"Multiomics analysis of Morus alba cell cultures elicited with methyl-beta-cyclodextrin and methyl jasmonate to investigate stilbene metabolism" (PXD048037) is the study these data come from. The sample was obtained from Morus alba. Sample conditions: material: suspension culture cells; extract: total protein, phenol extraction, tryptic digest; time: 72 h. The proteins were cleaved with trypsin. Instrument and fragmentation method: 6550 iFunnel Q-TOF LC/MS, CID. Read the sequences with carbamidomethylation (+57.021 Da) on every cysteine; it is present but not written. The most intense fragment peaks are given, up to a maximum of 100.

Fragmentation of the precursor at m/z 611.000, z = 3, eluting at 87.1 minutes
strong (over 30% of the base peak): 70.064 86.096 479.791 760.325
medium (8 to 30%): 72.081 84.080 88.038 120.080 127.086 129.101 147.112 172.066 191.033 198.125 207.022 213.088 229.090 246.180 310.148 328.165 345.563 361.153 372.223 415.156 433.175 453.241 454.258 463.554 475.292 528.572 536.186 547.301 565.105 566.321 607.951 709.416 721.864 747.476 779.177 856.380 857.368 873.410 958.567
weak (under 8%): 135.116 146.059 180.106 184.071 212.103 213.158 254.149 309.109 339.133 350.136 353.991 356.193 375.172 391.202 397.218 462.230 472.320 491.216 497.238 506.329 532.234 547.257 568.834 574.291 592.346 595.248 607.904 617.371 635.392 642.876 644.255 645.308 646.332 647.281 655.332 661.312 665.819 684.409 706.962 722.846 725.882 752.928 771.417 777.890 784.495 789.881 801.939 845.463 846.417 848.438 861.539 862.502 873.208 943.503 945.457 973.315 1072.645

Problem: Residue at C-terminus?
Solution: The residue is lysine (K).

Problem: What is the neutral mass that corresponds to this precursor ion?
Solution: 1829.978 Da, the result of (m/z minus 1.00728) times 3.

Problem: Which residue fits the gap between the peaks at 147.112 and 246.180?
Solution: The gap equals 99.068 and corresponds to valine (V), which has a residue mass of 99.068.

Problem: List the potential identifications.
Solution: {"NNVYGPDIPNLQLFVK": "confident, 99%"}

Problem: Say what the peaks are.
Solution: 70.064 imm P, 72.081 imm V, 84.080 imm K-NH3, 86.096 imm L/I, 88.038 imm D, 120.080 imm F, 129.101 y(1)-H2O, 147.112 y(1), 212.103 PN internal, 213.088 PD internal, 229.090 b(2), 246.180 y(2), 310.148 b(3)-H2O, 328.165 b(3), 356.193 NLQ internal, 453.241 PNLQ internal, 479.791 y(8)^2, 491.216 b(4), 506.329 y(4), 617.371 y(5)-NH3, 645.308 b(6), 747.476 y(6), 760.325 b(7), 801.939 y(14)^2, 856.380 b(8)-NH3, 873.410 b(8), 958.567 y(8)

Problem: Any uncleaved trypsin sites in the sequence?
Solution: None were missed.